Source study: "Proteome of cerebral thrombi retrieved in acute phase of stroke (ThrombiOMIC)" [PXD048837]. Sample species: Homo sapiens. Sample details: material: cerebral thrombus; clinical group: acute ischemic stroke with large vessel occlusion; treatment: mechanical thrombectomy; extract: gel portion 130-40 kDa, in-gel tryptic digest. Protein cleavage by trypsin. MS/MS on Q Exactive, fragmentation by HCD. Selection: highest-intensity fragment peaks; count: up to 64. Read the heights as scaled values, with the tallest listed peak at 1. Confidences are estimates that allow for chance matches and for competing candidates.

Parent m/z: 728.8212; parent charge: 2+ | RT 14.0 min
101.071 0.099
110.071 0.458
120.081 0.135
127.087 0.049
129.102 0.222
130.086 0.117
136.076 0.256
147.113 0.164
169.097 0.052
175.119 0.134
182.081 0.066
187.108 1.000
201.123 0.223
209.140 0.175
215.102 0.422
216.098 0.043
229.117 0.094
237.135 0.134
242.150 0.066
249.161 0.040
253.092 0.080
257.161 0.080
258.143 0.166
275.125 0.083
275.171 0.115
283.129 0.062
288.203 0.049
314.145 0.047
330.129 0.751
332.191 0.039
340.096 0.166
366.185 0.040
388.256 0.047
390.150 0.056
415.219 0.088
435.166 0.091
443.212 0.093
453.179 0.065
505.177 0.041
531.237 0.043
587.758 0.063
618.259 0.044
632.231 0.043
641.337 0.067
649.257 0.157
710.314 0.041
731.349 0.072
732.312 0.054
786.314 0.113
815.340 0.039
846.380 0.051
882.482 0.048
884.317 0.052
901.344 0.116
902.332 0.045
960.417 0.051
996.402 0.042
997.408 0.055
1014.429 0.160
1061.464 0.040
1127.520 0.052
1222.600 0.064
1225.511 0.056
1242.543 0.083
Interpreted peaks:
m/z 182.08: y1
m/z 283.13: y2
m/z 649.26: y5
m/z 786.31: y6
m/z 901.34: y7
m/z 1014.43: y8
m/z 1127.52: y9
m/z 1242.54: y10
m/z 215.10: b2
m/z 330.13: b3
m/z 443.21: b4
m/z 587.76: b10 2+
m/z 632.23: y5-NH3
m/z 884.32: y7-NH3
m/z 997.41: y8-NH3
m/z 1225.51: y10-NH3
m/z 187.11: a2
m/z 415.22: a4
m/z 201.12: int(DI-CO)
m/z 216.10: int(NT)
m/z 229.12: int(DI)
m/z 253.09: int(DH)
m/z 275.13: int(HH)
m/z 390.15: int(DHH)
m/z 505.18: int(DHHD)
m/z 110.07: imm. H
m/z 136.08: imm. Y
Peptide: DVDIIDHHDNTY [99%]
PTMs: none
Calculated monoisotopic mass: 1455.6266 Da
From protein: Filamin-A (FLNA, P21333)
Location: 922-933
Organism: Homo sapiens
Neutral mass: 1455.628 Da
Order not shown by the fragments: D1-V2, H8-N10